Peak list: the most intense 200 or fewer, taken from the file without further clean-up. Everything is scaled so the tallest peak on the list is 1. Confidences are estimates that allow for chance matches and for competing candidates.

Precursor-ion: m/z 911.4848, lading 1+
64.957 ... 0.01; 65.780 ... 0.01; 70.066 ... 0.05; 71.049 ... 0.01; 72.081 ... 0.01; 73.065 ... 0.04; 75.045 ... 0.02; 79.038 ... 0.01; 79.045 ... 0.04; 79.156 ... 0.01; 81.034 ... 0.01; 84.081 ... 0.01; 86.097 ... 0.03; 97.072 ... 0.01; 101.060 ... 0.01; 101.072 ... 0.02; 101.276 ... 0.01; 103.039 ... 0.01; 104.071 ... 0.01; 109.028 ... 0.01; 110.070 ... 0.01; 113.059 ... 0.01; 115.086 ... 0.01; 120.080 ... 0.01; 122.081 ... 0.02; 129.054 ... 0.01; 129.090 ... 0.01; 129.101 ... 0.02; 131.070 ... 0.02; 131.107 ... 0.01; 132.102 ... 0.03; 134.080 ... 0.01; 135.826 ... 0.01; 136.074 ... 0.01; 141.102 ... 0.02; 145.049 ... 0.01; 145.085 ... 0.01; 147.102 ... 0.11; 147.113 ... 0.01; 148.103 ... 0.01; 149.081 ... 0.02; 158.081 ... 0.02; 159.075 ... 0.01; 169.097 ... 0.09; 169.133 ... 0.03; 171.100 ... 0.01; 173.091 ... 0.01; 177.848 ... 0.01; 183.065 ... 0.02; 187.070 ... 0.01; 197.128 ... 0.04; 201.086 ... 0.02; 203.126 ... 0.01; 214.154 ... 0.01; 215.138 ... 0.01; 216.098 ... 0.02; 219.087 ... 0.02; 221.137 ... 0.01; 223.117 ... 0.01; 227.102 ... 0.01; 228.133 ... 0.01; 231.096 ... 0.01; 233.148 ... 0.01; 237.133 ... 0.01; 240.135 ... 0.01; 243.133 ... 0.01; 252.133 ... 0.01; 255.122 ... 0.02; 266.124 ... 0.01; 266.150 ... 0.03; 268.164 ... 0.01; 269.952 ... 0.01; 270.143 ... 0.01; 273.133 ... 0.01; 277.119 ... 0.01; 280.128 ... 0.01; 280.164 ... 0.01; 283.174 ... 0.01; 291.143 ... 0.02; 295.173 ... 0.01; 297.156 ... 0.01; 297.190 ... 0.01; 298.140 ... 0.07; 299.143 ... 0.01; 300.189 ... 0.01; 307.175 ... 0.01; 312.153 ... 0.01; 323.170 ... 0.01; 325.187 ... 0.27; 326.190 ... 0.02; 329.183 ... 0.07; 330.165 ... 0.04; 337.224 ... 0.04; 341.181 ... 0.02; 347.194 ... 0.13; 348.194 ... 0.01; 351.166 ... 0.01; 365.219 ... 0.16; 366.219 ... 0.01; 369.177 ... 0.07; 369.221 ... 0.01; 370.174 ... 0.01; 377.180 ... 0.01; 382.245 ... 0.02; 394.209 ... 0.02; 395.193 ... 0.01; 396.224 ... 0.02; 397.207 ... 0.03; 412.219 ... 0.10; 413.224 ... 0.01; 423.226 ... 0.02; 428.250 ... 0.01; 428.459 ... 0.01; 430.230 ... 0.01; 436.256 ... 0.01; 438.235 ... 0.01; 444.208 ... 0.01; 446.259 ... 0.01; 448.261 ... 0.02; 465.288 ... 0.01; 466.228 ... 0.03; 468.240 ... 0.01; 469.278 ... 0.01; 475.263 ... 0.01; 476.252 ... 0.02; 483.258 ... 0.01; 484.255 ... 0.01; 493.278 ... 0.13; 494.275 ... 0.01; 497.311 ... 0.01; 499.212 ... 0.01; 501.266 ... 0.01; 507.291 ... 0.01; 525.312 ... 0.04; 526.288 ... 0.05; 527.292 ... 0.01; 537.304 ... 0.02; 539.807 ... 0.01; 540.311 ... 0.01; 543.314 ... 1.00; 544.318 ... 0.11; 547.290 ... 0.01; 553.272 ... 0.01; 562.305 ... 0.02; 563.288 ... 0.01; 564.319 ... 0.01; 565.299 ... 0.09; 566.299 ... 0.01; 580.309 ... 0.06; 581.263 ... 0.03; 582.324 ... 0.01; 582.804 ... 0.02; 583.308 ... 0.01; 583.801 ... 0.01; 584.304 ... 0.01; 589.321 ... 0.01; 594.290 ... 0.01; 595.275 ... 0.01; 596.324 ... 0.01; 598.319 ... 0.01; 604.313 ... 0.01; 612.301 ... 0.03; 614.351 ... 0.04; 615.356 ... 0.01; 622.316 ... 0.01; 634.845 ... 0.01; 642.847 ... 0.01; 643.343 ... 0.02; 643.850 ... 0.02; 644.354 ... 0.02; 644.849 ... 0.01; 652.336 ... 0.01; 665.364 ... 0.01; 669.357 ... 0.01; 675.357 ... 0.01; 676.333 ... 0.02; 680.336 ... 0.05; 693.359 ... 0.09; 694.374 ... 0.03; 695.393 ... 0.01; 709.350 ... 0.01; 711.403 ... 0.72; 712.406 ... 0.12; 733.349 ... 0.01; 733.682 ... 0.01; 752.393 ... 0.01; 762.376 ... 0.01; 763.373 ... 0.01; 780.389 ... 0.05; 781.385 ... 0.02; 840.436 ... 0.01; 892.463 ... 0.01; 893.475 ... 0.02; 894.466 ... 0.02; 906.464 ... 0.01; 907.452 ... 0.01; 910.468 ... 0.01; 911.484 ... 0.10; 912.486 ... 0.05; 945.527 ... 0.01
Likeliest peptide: AEPAPVQSL (0.99)
Modified residues: none | Elemental formula: C40H66N10O14 | Monoisotopic mass: 910.4760 Da | Share of listed intensity explained: 73% | Protein: Glycoprotein endo-alpha-1,2-mannosidase-like protein (MANEAL, Q5VSG8)
Ions assigned: 132.102 y1 +L | 347.194 y3 +QS | 446.259 y4 +V | 543.314 y5 +P | 614.351 y6 +A | 711.403 y7 +P | 201.086 b2 +AE | 298.140 b3 +P | 369.177 b4 +A | 466.228 b5 +P | 565.299 b6 +V | 693.359 b7 +Q | 780.389 b8 +S | 329.183 y3-H2O | 428.250 y4-H2O | 526.288 y5-NH3 | 694.374 y7-NH3 | 351.166 b4-H2O | 547.290 b6-H2O | 676.333 b7-NH3 | 762.376 b8-H2O | 173.091 a2 | 270.143 a3 | 341.181 a4 | 438.235 a5 | 537.304 a6 | 665.364 a7 | 752.393 a8 | 893.475 p-H2O | 894.466 p-NH3 | 911.484 p | 141.102 PA-CO internal | 169.097 PA internal | 169.133 PV-CO internal | 197.128 PV internal | 216.098 QS internal | 227.102 EP internal | 228.133 VQ internal | 266.150 PAP internal | 268.164 APV internal | 325.187 PVQ internal | 365.219 PAPV internal | 395.193 EPAP internal | 396.224 APVQ internal | 412.219 PVQS internal | 493.278 PAPVQ internal | 580.309 PAPVQS internal | 70.066 immonium P | 72.081 immonium V | 86.097 immonium L/I | 101.072 immonium Q | 299.143 b3 M+1 | 326.190 PVQ internal M+1 | 348.194 y3 M+1 | 366.219 PAPV internal M+1 | 413.224 PVQS internal M+1 | 527.292 y5-NH3 M+1 | 544.318 y5 M+1 | 566.299 b6 M+1 | 615.356 y6 M+1 | 712.406 y7 M+1 | 763.373 b8-H2O M+1 | 912.486 p M+1

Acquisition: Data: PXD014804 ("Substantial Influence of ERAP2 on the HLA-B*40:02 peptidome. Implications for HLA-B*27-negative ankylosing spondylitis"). The specimen is from Homo sapiens. The sample: strain: HMy2.C1R transfected with HLA-B*40:02; material: B lymphoblastoid cells; extract: HLA class I-bound peptides (W6/32 immunoaffinity, acid elution). Prep note: protease digestion skipped. Measured on Q Exactive (HCD).